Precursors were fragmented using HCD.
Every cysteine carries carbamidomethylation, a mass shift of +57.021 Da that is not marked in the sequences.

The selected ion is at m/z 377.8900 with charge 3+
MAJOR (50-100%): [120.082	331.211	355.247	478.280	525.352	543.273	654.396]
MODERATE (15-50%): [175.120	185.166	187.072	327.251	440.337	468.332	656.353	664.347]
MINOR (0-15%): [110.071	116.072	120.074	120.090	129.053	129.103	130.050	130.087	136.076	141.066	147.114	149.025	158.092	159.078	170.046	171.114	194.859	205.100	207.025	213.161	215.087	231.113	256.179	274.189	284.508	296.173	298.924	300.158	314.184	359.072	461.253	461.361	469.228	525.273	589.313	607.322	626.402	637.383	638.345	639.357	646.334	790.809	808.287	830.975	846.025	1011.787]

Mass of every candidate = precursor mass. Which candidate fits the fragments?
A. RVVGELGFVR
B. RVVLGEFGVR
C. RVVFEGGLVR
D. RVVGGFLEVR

Choice B (RVVLGEFGVR). Tally of matched b and y ions: 6 for A, 11 for B, 4 for C and 4 for D.

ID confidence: fairly high
Assignments: 175.12 -> y(1); 274.19 -> y(2); 331.21 -> y(3); 478.28 -> y(4); 607.32 -> y(5); 664.35 -> y(6); 256.18 -> b(2); 355.25 -> b(3); 468.33 -> b(4); 525.35 -> b(5); 654.40 -> b(6); 158.09 -> y(1)-NH3; 314.18 -> y(3)-NH3; 461.25 -> y(4)-NH3; 589.31 -> y(5)-H2O; 646.33 -> y(6)-H2O; 327.25 -> a(3); 440.34 -> a(4); 626.40 -> a(6); 159.08 -> internal GE-CO; 171.11 -> internal LG; 185.17 -> internal VL-CO; 187.07 -> internal GE; 205.10 -> internal FG; 213.16 -> internal VL; 300.16 -> internal LGE; 120.08 -> immonium F